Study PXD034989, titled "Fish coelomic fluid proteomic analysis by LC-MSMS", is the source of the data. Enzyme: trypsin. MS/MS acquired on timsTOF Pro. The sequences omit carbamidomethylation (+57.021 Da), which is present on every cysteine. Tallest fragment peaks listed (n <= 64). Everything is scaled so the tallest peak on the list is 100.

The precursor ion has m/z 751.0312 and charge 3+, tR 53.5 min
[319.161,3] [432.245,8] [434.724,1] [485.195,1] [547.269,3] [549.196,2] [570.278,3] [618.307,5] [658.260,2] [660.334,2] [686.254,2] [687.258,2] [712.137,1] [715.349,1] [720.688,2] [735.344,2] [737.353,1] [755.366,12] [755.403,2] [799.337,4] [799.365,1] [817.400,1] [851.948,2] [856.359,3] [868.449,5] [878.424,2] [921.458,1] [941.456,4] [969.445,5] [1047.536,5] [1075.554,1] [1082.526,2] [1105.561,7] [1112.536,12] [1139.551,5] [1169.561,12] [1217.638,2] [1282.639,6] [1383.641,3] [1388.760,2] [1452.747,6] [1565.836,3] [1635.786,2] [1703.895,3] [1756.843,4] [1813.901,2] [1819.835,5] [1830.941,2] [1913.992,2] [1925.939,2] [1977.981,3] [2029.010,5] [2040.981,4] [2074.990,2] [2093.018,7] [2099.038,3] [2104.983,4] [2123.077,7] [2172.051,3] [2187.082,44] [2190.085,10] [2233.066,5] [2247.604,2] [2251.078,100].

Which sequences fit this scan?
SADM[+15.9949]QHLGILGPM[+15.9949]IHADIGDK
Certainty: very strong, 99%
Not ruled out: n/a

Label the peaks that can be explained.
- 319.161: y3
- 432.245: y4
- 434.724: y8++
- 485.195: b5-CH4SO
- 547.269: y5
- 549.196: b5
- 570.278: b11++
- 618.307: y6
- 658.260: a6
- 686.254: b6
- 735.344: b7-CH4SO
- 737.353: y7-H2O
- 755.366: y7
- 799.337: b7
- 817.400: b15++
- 851.948: y16++
- 856.359: b8
- 868.449: y8
- 969.445: b9
- 1075.554: b11-CH4SO
- 1082.526: b10
- 1105.561: y11-CH4SO
- 1112.536: y10
- 1139.551: b11
- 1169.561: y11
- 1282.639: y12
- 1383.641: b13
- 1452.747: y14
- 1565.836: y15
- 1819.835: b17
- 1830.941: y17
- 1913.992: y18-CH4SO
- 1925.939: b19-CH4SO
- 1977.981: y18
- 2029.010: y19-CH4SO
- 2040.981: b20-CH4SO
- 2074.990: y19-H2O
- 2093.018: y19
- 2104.983: b20
- 2251.078: precursor